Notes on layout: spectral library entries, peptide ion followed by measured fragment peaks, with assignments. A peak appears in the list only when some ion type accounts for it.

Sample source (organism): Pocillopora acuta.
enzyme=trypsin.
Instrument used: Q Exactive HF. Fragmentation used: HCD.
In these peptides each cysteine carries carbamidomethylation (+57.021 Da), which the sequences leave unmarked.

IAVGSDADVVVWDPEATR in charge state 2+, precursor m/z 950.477
175.119	31	y1
185.128	26	b2
228.133	10	internal-AVG
573.301	100	y5
688.328	19	y6
729.348	12	b8
874.405	32	y7
973.473	48	y8
1072.545	46	y9
1171.612	18	y10
1286.639	19	y11
1357.667	13	y12
1616.762	14	y15
P(correct): 99%

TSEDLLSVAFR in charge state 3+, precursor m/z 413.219
86.097	100	imm L/I
102.055	3	imm E
120.081	16	imm F
143.118	3	internal-VA-CO
158.092	3	y1-NH3
159.113	14	internal-SV-CO
161.092	5	a2
171.076	4	b2-H2O
171.114	3	internal-VA
173.128	3	internal-LS-CO
175.119	22	y1
183.114	2	internal-LS-H2O
187.108	6	internal-SV
189.087	12	b2
191.117	4	internal-AF-CO
199.072	2	internal-SE-H2O
199.180	4	internal-LL-CO
201.122	8	internal-LS
217.081	4	internal-SE
219.113	3	internal-AF
227.175	3	internal-LL
229.118	5	internal-DL
245.077	4	internal-ED
300.118	5	b3-H2O
305.161	7	y2-NH3
322.186	12	y2
332.109	11	internal-SED
376.199	5	y3-NH3
393.224	48	y3
415.146	6	b4-H2O
433.156	16	b4
492.291	18	y4
518.242	7	a5
528.228	7	b5-H2O
546.244	8	b5
561.313	2	y5-H2O
579.325	52	y5
674.401	3	y6-H2O
692.407	3	y6
P(correct): 99%

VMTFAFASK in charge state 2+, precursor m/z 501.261
72.081	100	imm V
74.061	19	imm T
84.081	26	imm K-NH3
104.053	9	imm M
120.081	58	imm F
129.102	40	y1-H2O
130.086	10	y1-NH3
147.113	18	y1
203.121	26	a2
231.115	8	b2
305.182	6	y3
452.246	5	y4
523.287	7	y5
771.404	13	y7
P(correct): 99%